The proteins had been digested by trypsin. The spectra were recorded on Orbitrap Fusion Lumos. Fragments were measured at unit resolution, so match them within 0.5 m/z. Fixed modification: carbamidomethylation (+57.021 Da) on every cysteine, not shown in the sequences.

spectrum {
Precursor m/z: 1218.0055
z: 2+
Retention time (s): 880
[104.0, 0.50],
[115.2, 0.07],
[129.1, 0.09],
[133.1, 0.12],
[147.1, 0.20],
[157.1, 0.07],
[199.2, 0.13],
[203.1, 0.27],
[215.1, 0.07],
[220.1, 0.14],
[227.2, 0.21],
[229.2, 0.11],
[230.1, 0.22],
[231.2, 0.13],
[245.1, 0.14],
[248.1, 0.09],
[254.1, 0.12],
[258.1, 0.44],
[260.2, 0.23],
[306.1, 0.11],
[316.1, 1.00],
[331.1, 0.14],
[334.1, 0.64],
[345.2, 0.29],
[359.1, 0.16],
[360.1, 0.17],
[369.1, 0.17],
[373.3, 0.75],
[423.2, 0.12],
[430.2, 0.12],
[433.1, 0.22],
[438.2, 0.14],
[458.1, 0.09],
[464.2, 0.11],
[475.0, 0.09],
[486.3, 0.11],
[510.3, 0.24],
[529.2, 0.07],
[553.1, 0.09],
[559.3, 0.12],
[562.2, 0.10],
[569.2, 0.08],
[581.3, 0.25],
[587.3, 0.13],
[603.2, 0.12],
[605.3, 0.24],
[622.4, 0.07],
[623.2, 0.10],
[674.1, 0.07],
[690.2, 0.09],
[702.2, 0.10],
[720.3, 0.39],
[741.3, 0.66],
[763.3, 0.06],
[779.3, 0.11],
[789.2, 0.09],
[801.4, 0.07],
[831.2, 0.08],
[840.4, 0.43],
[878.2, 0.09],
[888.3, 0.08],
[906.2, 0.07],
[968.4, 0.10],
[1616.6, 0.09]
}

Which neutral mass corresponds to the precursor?
Evaluating 2 × (m/z − 1.00728) gives 2433.996 Da.

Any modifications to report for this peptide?
No reportable modification.

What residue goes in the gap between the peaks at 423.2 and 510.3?
The observed gap, 87.1, agrees with the residue mass of serine (S), 87.0.

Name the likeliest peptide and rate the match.
1) DSMVEPCSMEDWQVCASYLK	very strong, 99%

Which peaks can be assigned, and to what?
immonium M = 104.0 | y1-H2O = 129.1 | y1 = 147.1 | b2 = 203.1 | y2 = 260.2 | a3 = 306.1 | b3-H2O = 316.1 | b3 = 334.1 | y3 = 423.2 | b4 = 433.1 | y4 = 510.3 | b5 = 562.2 | y5 = 581.3 | y6 = 741.3 | b7-H2O = 801.4 | y7 = 840.4 | a8 = 878.2 | b8-H2O = 888.3 | b8 = 906.2 | y8 = 968.4 | y13 = 1616.6

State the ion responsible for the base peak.
The identity of the m/z 316.1 peak is b3-H2O: the first 3 residues (DSM), charge 1+ after loss of water.